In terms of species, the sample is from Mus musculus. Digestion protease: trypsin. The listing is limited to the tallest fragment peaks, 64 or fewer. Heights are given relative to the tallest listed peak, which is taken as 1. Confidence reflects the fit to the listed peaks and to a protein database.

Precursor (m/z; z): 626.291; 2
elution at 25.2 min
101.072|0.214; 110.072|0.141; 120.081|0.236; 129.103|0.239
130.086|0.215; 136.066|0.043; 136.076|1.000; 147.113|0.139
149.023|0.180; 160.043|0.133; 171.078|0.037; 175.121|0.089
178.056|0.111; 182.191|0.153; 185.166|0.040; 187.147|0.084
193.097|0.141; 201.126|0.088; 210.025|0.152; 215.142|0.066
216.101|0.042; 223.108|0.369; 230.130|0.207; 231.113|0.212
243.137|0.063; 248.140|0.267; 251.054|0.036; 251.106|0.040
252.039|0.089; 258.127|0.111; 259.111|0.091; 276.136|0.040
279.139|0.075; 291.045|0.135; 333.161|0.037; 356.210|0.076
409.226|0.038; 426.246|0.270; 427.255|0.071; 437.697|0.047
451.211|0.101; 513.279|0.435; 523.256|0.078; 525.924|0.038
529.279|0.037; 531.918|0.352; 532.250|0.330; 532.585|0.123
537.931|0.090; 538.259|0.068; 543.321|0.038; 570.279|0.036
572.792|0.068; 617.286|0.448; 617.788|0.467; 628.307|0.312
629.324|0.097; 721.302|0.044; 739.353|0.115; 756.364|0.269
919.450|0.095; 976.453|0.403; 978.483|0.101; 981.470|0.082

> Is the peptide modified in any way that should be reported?
No, nothing to report.

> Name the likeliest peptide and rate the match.
QFGYQDSPGPR
ID confidence: 99%

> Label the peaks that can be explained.
136.08 → imm Y
617.79 → p-NH3++
617.29 → p-H2O++
513.28 → y5+
976.45 → y9+
628.31 → y6+
426.25 → y4+
756.36 → y7+
248.14 → a2+
120.08 → imm F
101.07 → a1+
258.13 → b2-H2O+
451.21 → y8-H2O++
259.11 → b2-NH3+
175.12 → y1+
721.30 → b6-H2O+
276.14 → b2+
409.23 → y4-NH3+
333.16 → b3+